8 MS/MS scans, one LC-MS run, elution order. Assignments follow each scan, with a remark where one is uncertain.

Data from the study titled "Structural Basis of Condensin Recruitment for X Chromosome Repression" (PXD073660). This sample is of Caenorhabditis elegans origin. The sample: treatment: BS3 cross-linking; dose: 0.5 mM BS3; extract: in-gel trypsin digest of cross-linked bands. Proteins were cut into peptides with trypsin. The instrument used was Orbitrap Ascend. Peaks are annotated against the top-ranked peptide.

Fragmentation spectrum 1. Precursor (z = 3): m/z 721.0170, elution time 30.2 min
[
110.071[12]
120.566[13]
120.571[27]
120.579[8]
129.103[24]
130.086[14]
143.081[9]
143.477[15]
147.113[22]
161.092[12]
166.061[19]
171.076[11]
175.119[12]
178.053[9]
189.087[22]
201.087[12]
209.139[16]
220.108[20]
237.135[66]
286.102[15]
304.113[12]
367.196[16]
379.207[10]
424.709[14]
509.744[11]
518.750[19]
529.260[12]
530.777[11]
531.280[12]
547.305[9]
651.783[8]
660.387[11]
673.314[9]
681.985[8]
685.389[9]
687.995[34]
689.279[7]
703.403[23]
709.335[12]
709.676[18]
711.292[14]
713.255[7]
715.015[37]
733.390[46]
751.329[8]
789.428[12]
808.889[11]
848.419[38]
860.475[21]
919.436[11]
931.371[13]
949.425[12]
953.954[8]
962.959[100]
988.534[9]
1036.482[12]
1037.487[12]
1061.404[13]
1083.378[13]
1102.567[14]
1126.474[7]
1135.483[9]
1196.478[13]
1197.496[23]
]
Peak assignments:
mz,ion
147.113,y1 +K
547.305,y5
660.387,y6 +I
789.428,y7 +E
860.475,y8 +A
988.534,y9 +Q
1102.567,y10 +N
919.436,y15++
962.959,y16++ +S
687.995,y17+++ +H
237.135,b2 +VH
931.371,b7
751.329,b12++
129.103,y1-H2O
130.086,y1-NH3
953.954,y16-H2O++
949.425,b16-H2O++
209.139,a2
715.015,precursor-H2O+++
110.071,immonium H
Match: VHSEEYE[+57.0215]KNQAEIEATVK (prob. 0.25); else VHSEE[+57.0215]YEKNQAEIEATVK (prob. 0.20); else VHSE[+57.0215]EYEKNQAEIEATVK (prob. 0.20)
The doubt is over which residue is modified.
Observed mass: 2160.029 Da

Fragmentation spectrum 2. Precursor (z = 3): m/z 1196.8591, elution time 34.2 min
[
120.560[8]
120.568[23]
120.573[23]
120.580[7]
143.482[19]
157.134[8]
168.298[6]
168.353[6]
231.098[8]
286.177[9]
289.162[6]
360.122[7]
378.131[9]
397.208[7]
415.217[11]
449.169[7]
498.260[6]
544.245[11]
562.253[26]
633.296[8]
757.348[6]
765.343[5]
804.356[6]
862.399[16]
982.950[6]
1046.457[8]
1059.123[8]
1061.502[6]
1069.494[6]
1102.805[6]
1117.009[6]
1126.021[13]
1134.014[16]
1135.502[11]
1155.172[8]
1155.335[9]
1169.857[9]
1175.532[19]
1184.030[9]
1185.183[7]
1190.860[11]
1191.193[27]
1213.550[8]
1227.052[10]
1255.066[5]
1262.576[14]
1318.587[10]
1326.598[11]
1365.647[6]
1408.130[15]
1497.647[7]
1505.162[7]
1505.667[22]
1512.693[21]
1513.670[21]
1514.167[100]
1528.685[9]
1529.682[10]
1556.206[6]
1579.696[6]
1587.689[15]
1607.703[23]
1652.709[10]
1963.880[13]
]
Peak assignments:
mz,ion
289.162,y2 +NR
633.296,y5 +NTE
862.399,y8 +GTA
1213.550,y11 +STY
1512.693,y14 +PTT
1069.494,y19++
1134.014,y20++ +E
1227.052,y22++ +AD
1262.576,y23++ +A
1326.598,y24++ +Q
1408.130,y25++ +Y
1514.167,y27++ +PD
1587.689,y28++ +M[+15.9949]
286.177,b3 +ALT
415.217,b4 +E
562.253,b5 +M[+15.9949]
1607.703,b14
804.356,b14++
1963.880,y18-H2O
1505.162,y27-H2O++
1505.667,y27-NH3++
397.208,b4-H2O
498.260,b5-CH4SO
544.245,b5-H2O
157.134,a2
1579.696,a14
1175.532,precursor-CH4SO+++
1190.860,precursor-H2O+++
1191.193,precursor-NH3+++
231.098,TE internal
360.122,M[+15.9949]PD internal
378.131,TEM[+15.9949] internal
Match: ALTEM[+15.9949]PDYQAADERP[+15.9949]NNQPTTSTYGTANTENR (prob. 0.25); else ALTEM[+15.9949]PDYQAADERPNNQP[+15.9949]TTSTYGTANTENR (prob. 0.10)
The doubt is over which residue is modified.
Observed mass: 3587.555 Da

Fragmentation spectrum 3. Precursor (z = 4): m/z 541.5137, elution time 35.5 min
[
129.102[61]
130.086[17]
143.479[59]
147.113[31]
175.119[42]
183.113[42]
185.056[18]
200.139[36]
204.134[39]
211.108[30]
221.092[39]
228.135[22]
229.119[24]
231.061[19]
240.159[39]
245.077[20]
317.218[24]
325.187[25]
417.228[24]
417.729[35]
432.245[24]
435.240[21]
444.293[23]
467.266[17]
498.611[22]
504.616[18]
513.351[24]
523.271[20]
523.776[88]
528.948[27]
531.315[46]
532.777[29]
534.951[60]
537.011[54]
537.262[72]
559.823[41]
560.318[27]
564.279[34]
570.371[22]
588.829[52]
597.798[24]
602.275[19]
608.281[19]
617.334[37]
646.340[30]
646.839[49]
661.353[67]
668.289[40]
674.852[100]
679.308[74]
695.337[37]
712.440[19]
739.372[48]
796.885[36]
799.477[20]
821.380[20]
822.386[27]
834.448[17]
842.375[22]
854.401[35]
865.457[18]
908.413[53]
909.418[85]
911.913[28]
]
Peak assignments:
mz,ion
147.113,y1 +K
513.351,y4 +PLR
531.315,y9++
588.829,y10++ +D
674.852,y11++ +D[+57.0215]
739.372,y12++ +E
796.885,y13++ +D
854.401,y14++ +D
911.913,y15++ +D
608.281,y15+++
228.135,b2 +QV
129.102,y1-H2O
130.086,y1-NH3
211.108,b2-NH3
668.289,b6-H2O
200.139,a2
537.011,precursor-H2O++++
537.262,precursor-NH3++++
Match: QVLDDDED[+57.0215]DGFRSTPLRK (prob. 0.35); else QVLDDDE[+57.0215]DDGFRSTPLRK (prob. 0.15); else QVLDDDEDD[+57.0215]GFRSTPLRK (prob. 0.15)
The doubt is over which residue is modified.
Observed mass: 2162.026 Da

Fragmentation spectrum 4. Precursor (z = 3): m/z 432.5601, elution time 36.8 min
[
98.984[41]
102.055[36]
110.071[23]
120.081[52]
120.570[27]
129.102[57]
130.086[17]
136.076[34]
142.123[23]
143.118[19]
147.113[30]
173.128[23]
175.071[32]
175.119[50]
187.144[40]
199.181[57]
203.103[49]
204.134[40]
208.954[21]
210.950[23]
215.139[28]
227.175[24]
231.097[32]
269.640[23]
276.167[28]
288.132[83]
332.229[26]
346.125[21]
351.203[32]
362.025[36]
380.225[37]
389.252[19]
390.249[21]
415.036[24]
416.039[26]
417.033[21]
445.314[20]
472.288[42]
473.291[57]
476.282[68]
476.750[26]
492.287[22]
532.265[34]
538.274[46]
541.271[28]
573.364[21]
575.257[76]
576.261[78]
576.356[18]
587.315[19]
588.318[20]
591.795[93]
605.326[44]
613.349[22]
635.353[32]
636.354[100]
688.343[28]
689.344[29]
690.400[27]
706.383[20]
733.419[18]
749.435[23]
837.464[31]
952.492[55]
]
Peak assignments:
mz,ion
147.113,y1 +K
332.229,y2 +K[+57.0215]
445.314,y3 +L
576.356,y4 +M
690.400,y5 +N
837.464,y6 +F
952.492,y7 +D
476.750,y7++
541.271,y8++ +E
591.795,y9++ +T
215.139,b2 +IT
129.102,y1-H2O
130.086,y1-NH3
532.265,y8-H2O++
187.144,a2
346.125,TED internal
102.055,immonium E
120.081,immonium F
Match: ITEDFNMLK[+57.0215]K (prob. 0.75)
Observed mass: 1294.658 Da

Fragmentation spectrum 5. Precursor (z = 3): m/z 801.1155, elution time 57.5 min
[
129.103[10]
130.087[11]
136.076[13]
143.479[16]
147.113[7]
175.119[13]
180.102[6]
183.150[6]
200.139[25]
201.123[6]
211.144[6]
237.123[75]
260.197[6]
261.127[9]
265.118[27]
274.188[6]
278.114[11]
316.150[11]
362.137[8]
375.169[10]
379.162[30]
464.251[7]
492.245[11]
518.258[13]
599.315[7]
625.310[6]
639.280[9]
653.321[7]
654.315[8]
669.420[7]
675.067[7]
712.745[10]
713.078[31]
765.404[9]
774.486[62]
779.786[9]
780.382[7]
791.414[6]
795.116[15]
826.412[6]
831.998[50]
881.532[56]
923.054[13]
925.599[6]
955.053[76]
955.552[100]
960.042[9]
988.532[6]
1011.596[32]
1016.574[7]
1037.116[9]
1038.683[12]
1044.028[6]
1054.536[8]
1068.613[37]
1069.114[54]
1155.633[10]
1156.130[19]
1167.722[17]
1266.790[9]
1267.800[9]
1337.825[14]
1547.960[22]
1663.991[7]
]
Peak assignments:
mz,ion
147.113,y1 +K
260.197,y2 +L
1663.991,y14
955.552,y16++ +M[+15.9949]V
1069.114,y18++ +NI
713.078,y18+++
265.118,b2 +TY
379.162,b3 +N
492.245,b4 +I
639.280,b5 +M[+15.9949]
129.103,y1-H2O
130.087,y1-NH3
362.137,b3-NH3
237.123,a2
464.251,a4
375.169,NIM[+15.9949] internal
136.076,immonium Y
Match: TYNIM[+15.9949]VDPIAVEIK[+58.0055]NRPILK (prob. 0.30)
Observed mass: 2400.325 Da

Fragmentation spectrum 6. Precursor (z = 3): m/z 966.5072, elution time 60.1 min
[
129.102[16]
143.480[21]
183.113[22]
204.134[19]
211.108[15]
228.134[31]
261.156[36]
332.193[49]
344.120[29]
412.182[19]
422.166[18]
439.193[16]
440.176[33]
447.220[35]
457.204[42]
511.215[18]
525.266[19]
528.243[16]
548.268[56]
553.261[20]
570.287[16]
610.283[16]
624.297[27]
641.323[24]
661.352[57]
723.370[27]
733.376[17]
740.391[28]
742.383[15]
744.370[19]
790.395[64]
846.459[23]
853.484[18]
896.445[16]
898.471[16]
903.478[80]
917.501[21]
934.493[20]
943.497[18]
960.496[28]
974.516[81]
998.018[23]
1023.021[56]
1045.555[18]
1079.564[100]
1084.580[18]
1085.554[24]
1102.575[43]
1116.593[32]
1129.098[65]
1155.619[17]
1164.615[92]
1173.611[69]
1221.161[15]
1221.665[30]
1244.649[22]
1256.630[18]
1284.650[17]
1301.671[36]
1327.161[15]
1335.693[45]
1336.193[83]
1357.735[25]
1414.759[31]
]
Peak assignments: no ion series assigned
Match: no peptide assigned
Observed mass: 2896.500 Da

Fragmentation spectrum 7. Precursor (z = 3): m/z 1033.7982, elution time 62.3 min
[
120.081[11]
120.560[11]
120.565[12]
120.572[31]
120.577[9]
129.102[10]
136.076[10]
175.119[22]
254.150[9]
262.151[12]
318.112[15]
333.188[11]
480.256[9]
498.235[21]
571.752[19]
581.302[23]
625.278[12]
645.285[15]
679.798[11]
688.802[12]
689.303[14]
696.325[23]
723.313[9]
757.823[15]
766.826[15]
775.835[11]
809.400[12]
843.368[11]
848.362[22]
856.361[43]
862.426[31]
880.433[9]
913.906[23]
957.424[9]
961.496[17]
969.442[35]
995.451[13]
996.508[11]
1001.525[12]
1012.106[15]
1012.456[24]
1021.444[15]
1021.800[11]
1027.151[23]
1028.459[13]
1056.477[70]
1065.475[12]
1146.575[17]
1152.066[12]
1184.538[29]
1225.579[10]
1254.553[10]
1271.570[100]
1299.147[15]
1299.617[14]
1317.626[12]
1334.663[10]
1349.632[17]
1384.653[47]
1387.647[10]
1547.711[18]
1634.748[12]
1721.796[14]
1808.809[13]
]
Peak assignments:
mz,ion
175.119,y1 +R
262.151,y2 +S
333.188,y3 +A
480.256,y4 +F
581.302,y5 +T
696.325,y6 +D
856.361,y7 +C[+57.0215]
969.442,y8 +L
1056.477,y9 +S
1184.538,y10 +Q
1271.570,y11 +S
1384.653,y12 +L
1547.711,y13 +Y
1634.748,y14 +S
1808.809,y16 +SS
1254.553,y11-NH3
318.112,b3-H2O
625.278,b5-H2O
809.400,b7-H2O
880.433,b8-H2O
498.235,b9-H2O++
120.081,immonium F
136.076,immonium Y
Match: M[+15.9949]STLH[+57.0215]ALADMFSSSYLSQSLC[+57.0215]DTFASR (prob. 0.40); else [+57.0215]-M[+15.9949]STLHALADMFSSSYLSQSLC[+57.0215]DTFASR (prob. 0.30)
The doubt is over which residue is modified.
Observed mass: 3098.373 Da

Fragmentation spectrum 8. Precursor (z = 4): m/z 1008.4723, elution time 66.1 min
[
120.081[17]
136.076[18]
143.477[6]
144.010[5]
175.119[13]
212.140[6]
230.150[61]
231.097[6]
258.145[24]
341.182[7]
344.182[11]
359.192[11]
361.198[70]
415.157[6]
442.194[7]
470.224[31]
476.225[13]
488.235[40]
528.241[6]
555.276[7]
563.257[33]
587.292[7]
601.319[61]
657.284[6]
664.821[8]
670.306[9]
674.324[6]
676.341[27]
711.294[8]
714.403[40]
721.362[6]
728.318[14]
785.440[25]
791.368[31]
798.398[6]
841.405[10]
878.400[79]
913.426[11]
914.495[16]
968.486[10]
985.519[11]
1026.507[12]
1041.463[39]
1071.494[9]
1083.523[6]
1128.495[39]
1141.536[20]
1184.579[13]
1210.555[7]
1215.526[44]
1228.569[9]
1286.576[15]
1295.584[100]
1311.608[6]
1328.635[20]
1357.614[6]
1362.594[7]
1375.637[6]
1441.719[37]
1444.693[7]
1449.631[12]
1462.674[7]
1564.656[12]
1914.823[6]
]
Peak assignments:
mz,ion
175.119,y1 +R
361.198,y2 +W
476.225,y3 +D
563.257,y4 +S
676.341,y5 +I
791.368,y6 +D
878.400,y7 +S
1041.463,y8 +Y
1128.495,y9 +S
1215.526,y10 +S
1362.594,y11 +F
1449.631,y12 +S
1564.656,y13 +D
1295.584,y22++
258.145,b2 +[+57.0215]-SI
359.192,b3 +T
488.235,b4 +E
601.319,b5 +I
714.403,b6 +I
785.440,b7 +A
985.519,b9 +EA
1328.635,b12 +DNN
1441.719,b13 +I
1286.576,y22-H2O++
341.182,b3-H2O
470.224,b4-H2O
1311.608,b12-NH3
230.150,a2
231.097,TE internal
344.182,ITE internal
415.157,ADNN internal
442.194,PSEQ internal
555.276,PSEQI internal
670.306,PSEQID internal
120.081,immonium F
136.076,immonium Y
Match: [+57.0215]-SITEIIAEADNNIPSEQIDKDIDSFSSYSDISDWR (prob. 0.70)
Observed mass: 4029.860 Da